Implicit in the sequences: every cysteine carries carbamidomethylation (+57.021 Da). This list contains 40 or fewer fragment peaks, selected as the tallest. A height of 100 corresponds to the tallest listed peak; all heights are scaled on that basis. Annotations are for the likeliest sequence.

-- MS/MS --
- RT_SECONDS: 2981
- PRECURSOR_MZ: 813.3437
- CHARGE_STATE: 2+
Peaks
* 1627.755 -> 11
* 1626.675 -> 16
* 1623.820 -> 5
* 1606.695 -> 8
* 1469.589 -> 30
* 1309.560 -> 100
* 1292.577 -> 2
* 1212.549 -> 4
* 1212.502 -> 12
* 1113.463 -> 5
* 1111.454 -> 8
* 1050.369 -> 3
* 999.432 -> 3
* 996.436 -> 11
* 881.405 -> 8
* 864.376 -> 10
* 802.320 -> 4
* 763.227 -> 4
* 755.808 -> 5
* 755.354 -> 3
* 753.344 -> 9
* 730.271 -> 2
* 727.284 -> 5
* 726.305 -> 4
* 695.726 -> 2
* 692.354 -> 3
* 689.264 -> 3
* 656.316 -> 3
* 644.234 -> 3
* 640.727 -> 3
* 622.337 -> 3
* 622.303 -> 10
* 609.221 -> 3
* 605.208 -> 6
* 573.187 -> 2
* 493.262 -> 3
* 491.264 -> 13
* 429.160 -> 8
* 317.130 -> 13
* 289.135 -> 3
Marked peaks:
289.135,a_3
317.130,b_3
429.160,internal PTDD
491.264,y_4
622.303,y_5
753.344,y_6
864.376,y_7-NH3
881.405,y_7
996.436,y_8
1111.454,y_9
1212.502,y_10
1309.560,y_11
1469.589,y_12
Interpretation: VGCPTDDQMMACLK [0.99]
Modifications: only the fixed ones
Calculated monoisotopic mass: 1624.6718 Da
Mass error: +0.7 ppm
Explained intensity: 67%
Cleavages seen: 9 of 13
Neutral mass: 1624.673 Da
Residues the ladder does not order: V1-G2, A11-K14

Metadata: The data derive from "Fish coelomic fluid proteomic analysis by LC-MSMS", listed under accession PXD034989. Cleavage enzyme: trypsin. Recorded on timsTOF Pro.